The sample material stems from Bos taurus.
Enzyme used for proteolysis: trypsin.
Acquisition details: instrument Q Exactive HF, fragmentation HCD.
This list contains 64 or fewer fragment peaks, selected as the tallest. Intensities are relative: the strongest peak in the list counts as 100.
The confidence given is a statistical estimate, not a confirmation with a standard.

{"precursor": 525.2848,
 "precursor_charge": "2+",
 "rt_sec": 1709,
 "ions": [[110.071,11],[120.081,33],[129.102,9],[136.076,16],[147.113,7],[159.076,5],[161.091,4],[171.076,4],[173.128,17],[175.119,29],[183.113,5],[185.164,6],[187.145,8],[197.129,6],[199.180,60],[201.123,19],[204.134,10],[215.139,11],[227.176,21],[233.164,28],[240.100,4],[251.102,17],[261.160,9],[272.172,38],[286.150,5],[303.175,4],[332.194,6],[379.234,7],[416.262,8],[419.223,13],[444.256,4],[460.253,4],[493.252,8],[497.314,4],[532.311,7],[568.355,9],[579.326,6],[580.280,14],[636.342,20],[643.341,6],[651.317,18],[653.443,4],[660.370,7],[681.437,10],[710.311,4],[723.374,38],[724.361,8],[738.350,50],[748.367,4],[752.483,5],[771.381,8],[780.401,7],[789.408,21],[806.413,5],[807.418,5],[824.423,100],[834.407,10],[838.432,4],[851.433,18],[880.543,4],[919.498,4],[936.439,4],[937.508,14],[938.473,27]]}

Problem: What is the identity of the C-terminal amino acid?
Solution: K (lysine).

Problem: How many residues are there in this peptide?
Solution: Length: 10 residues.

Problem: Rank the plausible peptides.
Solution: FLEQLSGAGK [0.99]

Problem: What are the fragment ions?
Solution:
* 120.08 = F immonium
* 129.10 = y1-H2O
* 147.11 = y1
* 204.13 = y2
* 233.16 = a2
* 261.16 = b2
* 332.19 = y4
* 419.22 = y5
* 532.31 = y6
* 643.34 = y7-NH3
* 660.37 = y7
* 789.41 = y8

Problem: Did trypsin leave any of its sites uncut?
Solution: No, none.

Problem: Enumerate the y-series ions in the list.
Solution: y1, y2, y4, y5, y6, y7 and y8.

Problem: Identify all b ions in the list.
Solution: b2.